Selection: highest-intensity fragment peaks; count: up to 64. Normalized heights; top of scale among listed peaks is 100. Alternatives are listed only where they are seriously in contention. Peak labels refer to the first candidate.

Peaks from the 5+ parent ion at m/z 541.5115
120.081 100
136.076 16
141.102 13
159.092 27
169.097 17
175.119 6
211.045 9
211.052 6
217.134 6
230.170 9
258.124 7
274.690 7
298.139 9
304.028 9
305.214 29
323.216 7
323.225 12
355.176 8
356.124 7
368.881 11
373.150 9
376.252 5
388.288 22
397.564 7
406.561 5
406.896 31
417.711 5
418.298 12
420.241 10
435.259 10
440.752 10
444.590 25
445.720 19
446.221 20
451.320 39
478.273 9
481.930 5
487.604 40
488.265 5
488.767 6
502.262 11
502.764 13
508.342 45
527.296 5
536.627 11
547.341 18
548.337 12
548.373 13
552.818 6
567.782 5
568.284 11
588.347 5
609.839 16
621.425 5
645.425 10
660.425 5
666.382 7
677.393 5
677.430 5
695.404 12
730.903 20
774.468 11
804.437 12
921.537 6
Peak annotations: 120.081 -> imm(F), 508.342 -> y2, 487.604 -> b7³⁺, 451.320 -> y1, 406.896 -> b5³⁺, 305.214 -> whole tag, 444.590 -> b6³⁺, 730.903 -> b7²⁺, 609.839 -> b5²⁺, 548.337 -> int. K[+304.2071]D, 804.437 -> b8²⁺, 536.627 -> b8³⁺, 368.881 -> b4³⁺, 420.241 -> b1, 666.382 -> b6²⁺, 552.818 -> b4²⁺, 621.425 -> y3
Candidate: [+304.2071]-DHK[+304.2071]DNLEFFLTNLGK[+304.2071]
Chance of being right: 99%
Formula: C105[13C]21H198N24[15N]6O34
Monoisotopic mass: 2702.5213 Da
Error: -0.1 ppm
Intensity explained: 48%
Cleavages seen: 9 of 14
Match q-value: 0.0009
Protein match: Fatty acid synthase (Fasn, P12785)
Position in protein: 788-802
Precursor neutral mass: 2702.521 Da

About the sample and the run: The sample was obtained from Rattus norvegicus. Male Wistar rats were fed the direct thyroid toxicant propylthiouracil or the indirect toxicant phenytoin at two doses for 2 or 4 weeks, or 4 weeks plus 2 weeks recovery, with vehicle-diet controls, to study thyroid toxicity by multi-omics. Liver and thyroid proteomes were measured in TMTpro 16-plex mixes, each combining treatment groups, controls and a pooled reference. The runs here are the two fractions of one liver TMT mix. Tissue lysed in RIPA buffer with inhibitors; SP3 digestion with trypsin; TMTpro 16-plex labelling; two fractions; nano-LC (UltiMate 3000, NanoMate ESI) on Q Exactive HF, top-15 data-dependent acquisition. Experimental condition: strain: Wistar (RjHan:WI), male; material: liver; fraction: 1. Enzymatic digestion was performed using trypsin. Peptides were fragmented with HCD and the spectra were recorded on Q Exactive HF.